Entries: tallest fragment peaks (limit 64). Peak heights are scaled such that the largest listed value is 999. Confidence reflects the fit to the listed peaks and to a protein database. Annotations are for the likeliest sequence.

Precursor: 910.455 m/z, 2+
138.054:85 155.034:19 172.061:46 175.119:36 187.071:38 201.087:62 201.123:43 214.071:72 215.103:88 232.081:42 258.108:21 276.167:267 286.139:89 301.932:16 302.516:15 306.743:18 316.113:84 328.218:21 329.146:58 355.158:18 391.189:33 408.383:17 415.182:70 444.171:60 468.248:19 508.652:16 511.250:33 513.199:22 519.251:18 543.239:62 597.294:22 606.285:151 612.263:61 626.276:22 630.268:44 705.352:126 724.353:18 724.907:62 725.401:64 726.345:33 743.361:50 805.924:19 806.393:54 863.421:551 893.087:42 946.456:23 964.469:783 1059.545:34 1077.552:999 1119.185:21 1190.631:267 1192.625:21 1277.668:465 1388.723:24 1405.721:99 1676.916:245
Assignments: y1 at 175.119, internal-DA at 187.071, internal-AE at 201.087, internal-SI at 201.123, b2 at 215.103, internal-EQ at 258.108, y2 at 276.167, b3 at 286.139, internal-DAE at 316.113, internal-AEQ at 329.146, y3 at 391.189, b4 at 415.182, internal-DAEQ at 444.171, y4 at 519.251, b5 at 543.239, y5 at 606.285, b6-H2O at 612.263, b6 at 630.268, y6 at 705.352, b7 at 743.361, y7 at 806.393, y8 at 863.421, y9-H2O at 946.456, y9 at 964.469, y10-H2O at 1059.545, y10 at 1077.552, y11 at 1190.631, y12 at 1277.668, y13 at 1405.721
Peptide candidates:
#1 VDAEQSILTGTVSQDTR	0.99
Modified residues: none
Formula: C74H126N22O31
Calculated monoisotopic mass: 1818.8959 Da
From protein: Hypothetical lipoprotein (Fjoh_4268, A5FBZ6)
Species: Flavobacterium johnsoniae
Neutral mass: 1818.895 Da
Stretches of unproven order: V1-D2

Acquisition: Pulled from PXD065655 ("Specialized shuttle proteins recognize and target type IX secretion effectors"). Species sampled: Flavobacterium johnsoniae. Conditions of this sample: strain: CJ1827 (streptomycin-resistant derivative of ATCC 17061); material: cell lysate; medium: Casitone Yeast Extract (CYE); extract: anti-GFP co-immunoprecipitation after DSSO cross-linking. Digestion protease: trypsin. The instrument used was Q Exactive Plus. Processing: isotope clusters collapsed and converted to charge 1; other peaks left as measured.